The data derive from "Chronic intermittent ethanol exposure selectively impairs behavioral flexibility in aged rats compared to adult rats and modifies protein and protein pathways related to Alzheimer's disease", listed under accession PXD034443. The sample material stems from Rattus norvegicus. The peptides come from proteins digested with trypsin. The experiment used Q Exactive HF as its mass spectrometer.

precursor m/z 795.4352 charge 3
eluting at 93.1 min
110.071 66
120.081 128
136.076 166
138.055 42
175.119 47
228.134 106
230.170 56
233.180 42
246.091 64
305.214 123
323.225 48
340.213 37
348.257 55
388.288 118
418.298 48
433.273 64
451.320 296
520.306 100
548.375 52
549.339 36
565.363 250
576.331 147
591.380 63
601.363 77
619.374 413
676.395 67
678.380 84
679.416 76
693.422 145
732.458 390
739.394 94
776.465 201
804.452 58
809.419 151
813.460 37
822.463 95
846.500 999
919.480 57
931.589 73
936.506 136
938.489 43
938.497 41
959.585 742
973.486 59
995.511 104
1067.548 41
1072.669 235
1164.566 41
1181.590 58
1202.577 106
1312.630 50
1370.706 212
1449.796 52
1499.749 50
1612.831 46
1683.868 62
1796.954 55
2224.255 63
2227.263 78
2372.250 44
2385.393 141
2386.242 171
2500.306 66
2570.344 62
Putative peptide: (+304.21)-QSVLNIIMNMNEQNK(+304.21) - high
Modified residues: a TMTpro tag on the N-terminus and a TMTpro tag on K15 | Theoretical neutral mass: 2383.2849 Da | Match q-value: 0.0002 | Protein: Phosphatidylinositol-3,5-bisphosphate 3-phosphatase MTMR6 (Mtmr6, A0A0G2JXT6) | Residues the ladder does not order: none
Marked peaks: 846.500: b5 | 959.585: b6 | 619.374: b3 | 732.458: b4 | 451.320: y1 | 565.363: y2 | 1072.669: b7 | 693.422: y3 | 936.506: y5 | 305.214: intact tag | 228.134: int LN | 520.306: b2 | 822.463: y4 | 601.363: b3-18 | 931.589: a6 | 676.395: y3-17 | 433.273: b1 | 246.091: int MN | 591.380: a3 | 1181.590: y7 | 804.452: y4-18 | 919.480: y5-17 | 1312.630: y8 | 1164.566: y7-17 | 1067.548: y6